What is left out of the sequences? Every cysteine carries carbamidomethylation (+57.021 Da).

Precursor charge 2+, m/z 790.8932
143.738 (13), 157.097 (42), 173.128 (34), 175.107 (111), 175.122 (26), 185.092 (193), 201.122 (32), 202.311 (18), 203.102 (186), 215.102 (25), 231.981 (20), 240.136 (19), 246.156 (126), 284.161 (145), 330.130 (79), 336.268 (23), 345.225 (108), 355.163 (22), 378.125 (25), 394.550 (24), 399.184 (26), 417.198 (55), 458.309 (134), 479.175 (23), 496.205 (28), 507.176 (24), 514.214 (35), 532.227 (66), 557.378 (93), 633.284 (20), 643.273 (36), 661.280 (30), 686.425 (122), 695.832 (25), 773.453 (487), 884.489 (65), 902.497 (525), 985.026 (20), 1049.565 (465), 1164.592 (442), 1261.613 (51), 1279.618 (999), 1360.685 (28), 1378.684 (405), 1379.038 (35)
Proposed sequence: TTVDDFESEVLVAR, confident, 99%
Modifications: none | Molecular formula: C68H109N17O26 | Calculated monoisotopic mass: 1579.7730 Da | Precursor mass error: -0.7 ppm | Share of listed intensity explained: 93% | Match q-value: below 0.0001
Peaks accounted for: 1279.618 = y11, 902.497 = y8, 773.453 = y7, 1049.565 = y9, 1164.592 = y10, 1378.684 = y12, 185.092 = b2-H2O, 203.102 = b2, 284.161 = b3-H2O, 458.309 = y4, 246.156 = y2, 686.425 = y6, 175.107 = a2, 345.225 = y3, 557.378 = y5, 330.130 = int VDD, 532.227 = b5, 884.489 = y8-H2O, 417.198 = b4, 1261.613 = y11-H2O, 514.214 = b5-H2O, 173.128 = int TV-CO, 201.122 = int TV, 661.280 = b6-H2O, 1360.685 = y12-H2O, 175.122 = y1, 399.184 = b4-H2O, 215.102 = int VD, 507.176 = int DDFE, 479.175 = int DFES

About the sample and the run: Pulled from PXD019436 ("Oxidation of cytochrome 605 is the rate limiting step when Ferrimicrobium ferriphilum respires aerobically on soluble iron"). Source species: Ferrimicrobium acidiphilum DSM 19497. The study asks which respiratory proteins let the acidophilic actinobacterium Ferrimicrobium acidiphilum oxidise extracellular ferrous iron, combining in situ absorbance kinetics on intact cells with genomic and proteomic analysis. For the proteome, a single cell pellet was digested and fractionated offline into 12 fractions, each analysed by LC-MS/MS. Experimental condition: strain: DSM 19497; material: cells. Proteins were digested with trypsin. The instrument was Orbitrap Fusion, and the fragmentation method was HCD.